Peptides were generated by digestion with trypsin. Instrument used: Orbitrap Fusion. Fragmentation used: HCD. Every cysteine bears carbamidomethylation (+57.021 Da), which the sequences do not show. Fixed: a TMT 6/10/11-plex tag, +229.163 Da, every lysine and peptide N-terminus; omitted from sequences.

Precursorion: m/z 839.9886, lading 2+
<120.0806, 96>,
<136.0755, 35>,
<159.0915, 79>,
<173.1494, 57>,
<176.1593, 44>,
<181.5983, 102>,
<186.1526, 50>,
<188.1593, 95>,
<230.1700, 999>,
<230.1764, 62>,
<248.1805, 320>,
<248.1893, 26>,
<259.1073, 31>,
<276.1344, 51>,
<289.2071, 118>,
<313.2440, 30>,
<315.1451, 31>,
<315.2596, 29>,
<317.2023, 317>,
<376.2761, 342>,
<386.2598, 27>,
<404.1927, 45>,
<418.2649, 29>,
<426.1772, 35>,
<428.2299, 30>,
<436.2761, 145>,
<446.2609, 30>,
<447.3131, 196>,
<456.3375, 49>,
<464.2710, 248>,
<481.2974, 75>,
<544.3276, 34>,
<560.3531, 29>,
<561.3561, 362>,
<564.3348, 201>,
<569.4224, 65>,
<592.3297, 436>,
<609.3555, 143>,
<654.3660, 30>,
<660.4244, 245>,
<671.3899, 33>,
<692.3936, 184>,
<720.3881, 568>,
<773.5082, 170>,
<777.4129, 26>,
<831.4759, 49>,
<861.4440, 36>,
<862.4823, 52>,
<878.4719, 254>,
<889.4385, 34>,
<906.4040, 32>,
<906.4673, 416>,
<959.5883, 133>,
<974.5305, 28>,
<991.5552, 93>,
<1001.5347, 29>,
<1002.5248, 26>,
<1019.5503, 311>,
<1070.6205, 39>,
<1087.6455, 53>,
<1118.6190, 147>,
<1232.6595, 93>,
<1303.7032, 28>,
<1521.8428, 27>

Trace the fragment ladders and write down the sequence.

Converting the precursor at m/z 839.9886 (2+) to neutral mass gives 1677.963 Da.

y series, C-terminal residue first, counted from water plus a proton (19.018):
y1 376.2761: +357.2583 = K(+229.16)
y2 447.3131: +71.0370 = A
y3 561.3561: +114.0430 = N
y4 660.4244: +99.0683 = V
y5 773.5082: +113.0838 = L/I
y6 959.5883: +186.0801 = W
y7 1087.6455: +128.0572 = Q
Gap between the last y ion and the whole peptide (MH+): 591.32 = residues not identified by this step

b series, read from the N-terminus, starting from a proton (1.007):
b1 317.2023: +316.1950 = S with the terminal +229.16
b2 464.2710: +147.0687 = F
b3 592.3297: +128.0587 = Q
b4 720.3881: +128.0584 = Q
b5 906.4673: +186.0792 = W
b6 1019.5503: +113.0830 = L/I
b7 1118.6190: +99.0687 = V
b8 1232.6595: +114.0405 = N
b9 1303.7032: +71.0437 = A
From the final b ion to the whole peptide (MH+ minus water): 357.26 = K(+229.16)

Result: SFQQWLVNAK, 1677.961 Da (calculated). Note that the steps do not separate L from I.

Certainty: 0.99
Peak assignments:
120.0806 F immonium
159.0915 W immonium
230.1700 tag ion
276.1344 internal-FQ
289.2071 a1
315.1451 internal-QW
317.2023 b1
376.2761 y1
404.1927 internal-FQQ
428.2299 internal-QWL
436.2761 a2
446.2609 b2-H2O
447.3131 y2
464.2710 b2
544.3276 y7^2
561.3561 y3
564.3348 a3
592.3297 b3
660.4244 y4
692.3936 a4
720.3881 b4
773.5082 y5
831.4759 prec-NH3^2
878.4719 a5
889.4385 b5-NH3
906.4673 b5
959.5883 y6
991.5552 a6
1001.5347 b6-H2O
1002.5248 b6-NH3
1019.5503 b6
1070.6205 y7-NH3
1087.6455 y7
1118.6190 b7
1232.6595 b8
1303.7032 b9